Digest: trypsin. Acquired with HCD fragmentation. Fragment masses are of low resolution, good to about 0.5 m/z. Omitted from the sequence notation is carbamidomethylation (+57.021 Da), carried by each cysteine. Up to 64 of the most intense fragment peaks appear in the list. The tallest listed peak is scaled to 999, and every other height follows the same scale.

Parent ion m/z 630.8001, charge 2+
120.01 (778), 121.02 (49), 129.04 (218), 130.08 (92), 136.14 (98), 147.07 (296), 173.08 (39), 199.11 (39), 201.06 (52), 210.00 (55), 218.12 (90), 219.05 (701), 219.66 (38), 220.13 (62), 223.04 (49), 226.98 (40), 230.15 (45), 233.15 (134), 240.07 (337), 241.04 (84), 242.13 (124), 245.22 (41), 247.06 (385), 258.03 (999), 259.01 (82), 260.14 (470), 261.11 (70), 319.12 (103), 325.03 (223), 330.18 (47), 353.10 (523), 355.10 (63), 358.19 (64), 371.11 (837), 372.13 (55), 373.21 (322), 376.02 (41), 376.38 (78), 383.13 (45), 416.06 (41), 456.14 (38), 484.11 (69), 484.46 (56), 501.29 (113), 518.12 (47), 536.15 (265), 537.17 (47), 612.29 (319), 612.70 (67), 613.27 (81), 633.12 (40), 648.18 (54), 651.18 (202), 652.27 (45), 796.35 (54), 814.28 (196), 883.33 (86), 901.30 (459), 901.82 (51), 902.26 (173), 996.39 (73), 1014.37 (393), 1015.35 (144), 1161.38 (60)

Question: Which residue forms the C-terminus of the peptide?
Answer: The residue is lysine (K).

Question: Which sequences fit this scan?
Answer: VFLSYDCGTAK (99%)

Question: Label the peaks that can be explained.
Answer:
120.01	Imm-F
129.04	y(1)-18
136.14	Imm-Y
147.07	y(1)
201.06	y(2)-17
218.12	y(2)
219.05	a(2)
247.06	b(2)
319.12	y(3)
358.19	y(4)-18
376.02	y(4)
518.12	y(5)-18
536.15	y(5)
537.17	y(5) 13C
633.12	y(6)-18
651.18	y(6)
652.27	y(6) 13C
796.35	y(7)-18
814.28	y(7)
883.33	y(8)-18
901.30	y(8)
996.39	y(9)-18
1014.37	y(9)
1015.35	y(9) 13C
1161.38	y(10)

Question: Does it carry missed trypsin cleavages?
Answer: The peptide contains none.

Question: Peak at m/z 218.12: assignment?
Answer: m/z 218.12 is identified as y(2), representing the last 2 residues (AK), charge 1+.

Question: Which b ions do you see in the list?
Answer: b2.